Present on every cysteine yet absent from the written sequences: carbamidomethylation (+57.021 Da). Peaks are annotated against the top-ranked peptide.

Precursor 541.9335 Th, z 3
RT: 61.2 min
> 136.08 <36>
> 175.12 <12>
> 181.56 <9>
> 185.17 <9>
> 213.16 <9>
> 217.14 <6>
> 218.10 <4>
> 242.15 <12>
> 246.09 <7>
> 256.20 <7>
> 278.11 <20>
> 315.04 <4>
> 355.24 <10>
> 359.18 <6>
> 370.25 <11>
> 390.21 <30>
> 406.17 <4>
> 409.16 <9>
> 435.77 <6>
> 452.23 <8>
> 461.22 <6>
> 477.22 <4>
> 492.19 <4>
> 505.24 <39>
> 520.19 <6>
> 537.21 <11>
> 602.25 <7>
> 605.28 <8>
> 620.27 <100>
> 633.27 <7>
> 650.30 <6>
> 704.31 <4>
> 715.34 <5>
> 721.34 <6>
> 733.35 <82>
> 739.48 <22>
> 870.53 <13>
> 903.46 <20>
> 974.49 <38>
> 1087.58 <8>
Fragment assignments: 136.08 (imm. Y) | 175.12 (y1) | 218.10 (internal NM-CO) | 242.15 (internal AK[Acetyl]) | 246.09 (internal NM) | 278.11 (internal YN) | 355.24 (internal IAK[Acetyl]) | 359.18 (internal NMI) | 390.21 (y3) | 406.17 (b4) | 409.16 (internal YNM) | 452.23 (y7²⁺) | 505.24 (y4) | 520.19 (b5-NH3) | 537.21 (b5) | 602.25 (y5-H2O) | 620.27 (y5) | 633.27 (b6-NH3) | 650.30 (b6) | 704.31 (b7-NH3) | 715.34 (y6-H2O) | 721.34 (b7) | 733.35 (y6) | 903.46 (y7) | 974.49 (y8) | 1087.58 (y9)
Putative peptide: GAYNMIAK[Acetyl]LDDSQR (high)
Elemental formula: C68H110N20O24S
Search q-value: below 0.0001
Protein: Threonine dehydratase, mitochondrial (ILV1, P00927)
Residues: 112-125
Protein's organism: Saccharomyces cerevisiae
Precursor neutral mass: 1622.779 Da
Order taken from the database: G1-N4, S12-Q13

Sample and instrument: The sample was sourced from Saccharomyces cerevisiae. Proteolytic enzyme: trypsin. Instrument used: Orbitrap Eclipse. Fragmentation used: HCD.